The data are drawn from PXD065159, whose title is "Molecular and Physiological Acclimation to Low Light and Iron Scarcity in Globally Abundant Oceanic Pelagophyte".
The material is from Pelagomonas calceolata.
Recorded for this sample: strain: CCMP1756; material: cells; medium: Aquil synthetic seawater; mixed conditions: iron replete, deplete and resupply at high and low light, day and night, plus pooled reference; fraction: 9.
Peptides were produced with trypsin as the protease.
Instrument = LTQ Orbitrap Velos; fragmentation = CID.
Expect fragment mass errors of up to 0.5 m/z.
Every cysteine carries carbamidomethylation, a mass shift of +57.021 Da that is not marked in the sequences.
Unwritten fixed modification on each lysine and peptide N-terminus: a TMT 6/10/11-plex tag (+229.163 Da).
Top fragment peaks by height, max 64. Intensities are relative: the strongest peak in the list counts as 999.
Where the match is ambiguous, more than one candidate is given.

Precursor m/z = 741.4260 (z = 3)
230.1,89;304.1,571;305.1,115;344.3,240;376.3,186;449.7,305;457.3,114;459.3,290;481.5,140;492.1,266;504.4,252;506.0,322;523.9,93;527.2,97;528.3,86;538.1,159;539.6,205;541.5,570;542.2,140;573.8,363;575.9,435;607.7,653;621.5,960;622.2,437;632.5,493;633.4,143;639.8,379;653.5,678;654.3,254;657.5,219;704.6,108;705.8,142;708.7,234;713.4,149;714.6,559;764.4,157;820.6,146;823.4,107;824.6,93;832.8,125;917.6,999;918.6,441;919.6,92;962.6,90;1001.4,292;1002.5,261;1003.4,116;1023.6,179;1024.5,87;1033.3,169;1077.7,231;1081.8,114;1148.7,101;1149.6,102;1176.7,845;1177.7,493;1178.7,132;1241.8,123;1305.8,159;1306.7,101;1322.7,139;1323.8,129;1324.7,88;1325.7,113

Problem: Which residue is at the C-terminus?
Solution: Lysine, written K.

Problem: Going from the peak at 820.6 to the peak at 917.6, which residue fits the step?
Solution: The gap comes to 97.0. The residue that fits is proline (P), residue mass 97.1.

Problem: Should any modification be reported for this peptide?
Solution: Yes. What should be reported: oxidation on M1.

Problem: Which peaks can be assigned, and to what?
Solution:
| m/z | ion |
|---|---|
| 376.3 | y1 |
| 459.3 | y7^2 |
| 481.5 | b4^2 |
| 504.4 | y2 |
| 538.1 | b5^2 |
| 539.6 | y8^2 |
| 573.8 | b6^2 |
| 632.5 | y4 |
| 633.4 | y4 M+1 |
| 653.5 | b7^2 |
| 820.6 | y6 |
| 917.6 | y7 |
| 918.6 | y7 M+1 |
| 1077.7 | y8 |
| 1148.7 | y9 |
| 1305.8 | b7 |
| 1306.7 | b7 M+1 |

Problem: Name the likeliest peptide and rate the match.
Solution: M(ox)KLNIACPSTGAQK
Certainty: high

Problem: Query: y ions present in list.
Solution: y1, y2, y4, y6, y7, y8 and y9.

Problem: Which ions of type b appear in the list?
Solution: b4, b5, b6 and b7.